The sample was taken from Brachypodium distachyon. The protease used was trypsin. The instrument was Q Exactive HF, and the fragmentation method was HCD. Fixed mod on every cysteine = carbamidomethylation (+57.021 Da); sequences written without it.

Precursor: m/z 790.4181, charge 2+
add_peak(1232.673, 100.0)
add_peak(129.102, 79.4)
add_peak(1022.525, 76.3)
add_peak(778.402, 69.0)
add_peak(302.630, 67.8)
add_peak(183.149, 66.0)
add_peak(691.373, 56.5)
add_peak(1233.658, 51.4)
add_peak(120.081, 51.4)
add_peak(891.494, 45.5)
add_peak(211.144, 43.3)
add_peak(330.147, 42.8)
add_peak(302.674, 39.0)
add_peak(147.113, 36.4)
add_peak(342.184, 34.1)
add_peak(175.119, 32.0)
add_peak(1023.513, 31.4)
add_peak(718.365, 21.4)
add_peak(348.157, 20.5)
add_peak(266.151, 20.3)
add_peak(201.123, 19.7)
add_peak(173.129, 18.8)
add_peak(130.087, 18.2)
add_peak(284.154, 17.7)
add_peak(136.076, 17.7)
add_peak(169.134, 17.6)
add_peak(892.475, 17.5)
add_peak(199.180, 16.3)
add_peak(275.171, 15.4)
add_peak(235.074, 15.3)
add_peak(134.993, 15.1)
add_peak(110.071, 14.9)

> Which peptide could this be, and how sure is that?
ISM[Oxidation]PIMISPTAFQK
Estimated probability: 99%

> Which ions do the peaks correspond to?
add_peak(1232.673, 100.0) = y11
add_peak(129.102, 79.4) = y1-H2O
add_peak(1022.525, 76.3) = y9
add_peak(778.402, 69.0) = y7
add_peak(302.630, 67.8) = n/a
add_peak(183.149, 66.0) = internal PI-CO
add_peak(691.373, 56.5) = y6
add_peak(1233.658, 51.4) = n/a
add_peak(120.081, 51.4) = imm(F)
add_peak(891.494, 45.5) = y8
add_peak(211.144, 43.3) = internal PI
add_peak(330.147, 42.8) = b3-H2O
add_peak(302.674, 39.0) = n/a
add_peak(147.113, 36.4) = y1
add_peak(342.184, 34.1) = internal PIM
add_peak(175.119, 32.0) = n/a
add_peak(1023.513, 31.4) = n/a
add_peak(718.365, 21.4) = n/a
add_peak(348.157, 20.5) = b3
add_peak(266.151, 20.3) = n/a
add_peak(201.123, 19.7) = b2
add_peak(173.129, 18.8) = a2
add_peak(130.087, 18.2) = y1-NH3
add_peak(284.154, 17.7) = n/a
add_peak(136.076, 17.7) = n/a
add_peak(169.134, 17.6) = n/a
add_peak(892.475, 17.5) = n/a
add_peak(199.180, 16.3) = n/a
add_peak(275.171, 15.4) = y2
add_peak(235.074, 15.3) = internal SM[Oxidation]
add_peak(134.993, 15.1) = n/a
add_peak(110.071, 14.9) = n/a

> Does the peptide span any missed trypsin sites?
No missed sites.

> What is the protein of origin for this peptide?
(S)-2-hydroxy-acid oxidase (LOC100842068, I1GMI4), residues 70 to 83.

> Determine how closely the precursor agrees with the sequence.
The calculated m/z comes out at 790.4148, for an error of +4.2 ppm.